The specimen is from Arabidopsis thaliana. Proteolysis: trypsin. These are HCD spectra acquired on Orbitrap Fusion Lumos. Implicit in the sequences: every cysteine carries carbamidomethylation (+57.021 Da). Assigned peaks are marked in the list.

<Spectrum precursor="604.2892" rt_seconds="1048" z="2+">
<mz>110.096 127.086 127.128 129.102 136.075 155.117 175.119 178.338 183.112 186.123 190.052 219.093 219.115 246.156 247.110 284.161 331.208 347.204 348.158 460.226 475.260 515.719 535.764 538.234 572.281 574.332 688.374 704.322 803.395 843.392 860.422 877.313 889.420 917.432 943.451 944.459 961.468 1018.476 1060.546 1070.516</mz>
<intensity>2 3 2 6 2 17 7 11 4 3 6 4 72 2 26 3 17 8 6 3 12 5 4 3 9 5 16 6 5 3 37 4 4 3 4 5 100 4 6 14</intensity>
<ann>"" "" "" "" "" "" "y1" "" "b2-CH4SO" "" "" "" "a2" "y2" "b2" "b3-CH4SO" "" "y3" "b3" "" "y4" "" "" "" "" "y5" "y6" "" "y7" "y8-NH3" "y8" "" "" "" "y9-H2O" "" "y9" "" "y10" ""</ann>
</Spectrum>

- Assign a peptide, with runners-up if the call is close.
  M(+15.99)VTGDNVQTAR
Chance of being right: 0.99

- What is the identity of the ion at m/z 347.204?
  m/z 347.204, ion y3, the last 3 residues (TAR), charge 1+.

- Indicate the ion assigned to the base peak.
  The m/z 961.468 peak is y9, meaning the last 9 residues (TGDNVQTAR), charge 1+.

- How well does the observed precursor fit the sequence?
  Error -2.0 ppm vs. calculated m/z 604.2904.